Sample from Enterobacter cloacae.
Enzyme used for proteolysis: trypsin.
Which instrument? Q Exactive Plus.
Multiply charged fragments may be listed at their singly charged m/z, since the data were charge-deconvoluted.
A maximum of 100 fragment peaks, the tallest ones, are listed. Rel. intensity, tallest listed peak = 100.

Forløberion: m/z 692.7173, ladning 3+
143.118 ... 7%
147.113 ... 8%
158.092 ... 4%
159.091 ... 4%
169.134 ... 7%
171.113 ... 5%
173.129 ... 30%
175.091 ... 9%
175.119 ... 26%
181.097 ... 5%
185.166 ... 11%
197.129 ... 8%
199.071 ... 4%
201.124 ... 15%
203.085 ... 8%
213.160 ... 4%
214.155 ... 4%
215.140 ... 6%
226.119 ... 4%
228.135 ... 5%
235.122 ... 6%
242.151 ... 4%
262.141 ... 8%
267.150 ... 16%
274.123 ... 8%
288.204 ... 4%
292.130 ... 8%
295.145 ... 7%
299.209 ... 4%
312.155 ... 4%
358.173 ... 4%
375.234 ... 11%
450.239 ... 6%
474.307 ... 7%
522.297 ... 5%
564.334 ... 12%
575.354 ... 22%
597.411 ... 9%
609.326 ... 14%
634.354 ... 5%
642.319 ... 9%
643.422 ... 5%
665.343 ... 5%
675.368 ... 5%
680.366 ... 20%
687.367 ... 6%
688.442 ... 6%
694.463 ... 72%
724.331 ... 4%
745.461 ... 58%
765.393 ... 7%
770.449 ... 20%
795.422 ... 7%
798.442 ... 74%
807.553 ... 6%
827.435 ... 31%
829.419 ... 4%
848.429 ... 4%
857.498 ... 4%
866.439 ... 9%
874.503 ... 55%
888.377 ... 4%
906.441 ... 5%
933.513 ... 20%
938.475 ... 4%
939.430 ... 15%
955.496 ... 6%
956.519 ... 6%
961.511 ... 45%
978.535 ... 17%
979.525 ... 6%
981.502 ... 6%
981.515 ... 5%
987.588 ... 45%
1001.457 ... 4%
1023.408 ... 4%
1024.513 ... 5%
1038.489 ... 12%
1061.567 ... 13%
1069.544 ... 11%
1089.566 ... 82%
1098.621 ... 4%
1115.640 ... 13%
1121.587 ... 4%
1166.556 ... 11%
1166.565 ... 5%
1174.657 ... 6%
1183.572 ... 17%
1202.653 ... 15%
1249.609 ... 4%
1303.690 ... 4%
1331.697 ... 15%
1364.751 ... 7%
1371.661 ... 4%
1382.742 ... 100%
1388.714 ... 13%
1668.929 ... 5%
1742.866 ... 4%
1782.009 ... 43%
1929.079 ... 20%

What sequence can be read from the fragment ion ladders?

Neutral precursor mass: 2075.130 Da, from m/z 692.7173 at charge 3+.

Start at 19.018 (water plus a proton) and follow the y series from the C-terminus:
y1 175.119: +156.101 = R
y2 288.204: +113.085 = L/I
y3 375.234: +87.030 = S
y4 474.307: +99.073 = V
y5 575.354: +101.047 = T
y6 688.442: +113.088 = L/I
y7 745.461: +57.019 = G
y8 874.503: +129.042 = E
y9 987.588: +113.085 = L/I
y10 1115.640: +128.052 = Q
y ion 1668.929: +553.289 = a gap, left open
y ion 1782.009: +113.080 = L/I
y ion 1929.079: +147.070 = F
The whole peptide (MH+) lies 147.06 above the last y ion, matching F

b ions: N-terminus first, starting mass one proton (1.007):
b2 295.145: +294.138 = perhaps F + F
b4 564.334: +269.189 = possibly L/I + R (order not shown)
b6 798.442: +234.108 = possibly A + Y, or F + S, or H + P (order not shown)
b7 961.511: +163.069 = Y
b8 1089.566: +128.055 = Q
b9 1202.653: +113.087 = L/I
b10 1331.697: +129.044 = E
b11 1388.714: +57.017 = G

b 564.334 plus y 1668.929 differs from the neutral mass plus two protons by 156.12 = R

That gives FFLR[234.108]YQLEGLTVSLR; these steps do not settle the rest. I and L are not distinguished.

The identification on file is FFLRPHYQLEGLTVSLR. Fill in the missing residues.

234.108: PH, 234.112 by calculation
The peptide's calculated mass is 2075.132 Da.

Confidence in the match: 0.99
Peak assignments:
- int GL-CO, 143.118
- y1-NH3, 158.092
- int GL, 171.113
- int TV-CO, 173.129
- y1, 175.119
- int LT-H2O, 197.129
- int TV, 201.124
- int QL-CO, 214.155
- int LT, 215.140
- int PH, 235.122
- int QL, 242.151
- a2, 267.150
- y2, 288.204
- int YQ, 292.130
- b2, 295.145
- y3, 375.234
- y4, 474.307
- b4, 564.334
- y5, 575.354
- y6, 688.442
- y7, 745.461
- a6, 770.449
- b6, 798.442
- y8, 874.503
- a7, 933.513
- y16-NH3++, 956.519
- b7, 961.511
- y9, 987.588
- a8, 1061.567
- b8, 1089.566
- y10-NH3, 1098.621
- y10, 1115.640
- a9, 1174.657
- b9, 1202.653
- b10, 1331.697
- b11, 1388.714
- y14, 1668.929
- y15, 1782.009
- y16, 1929.079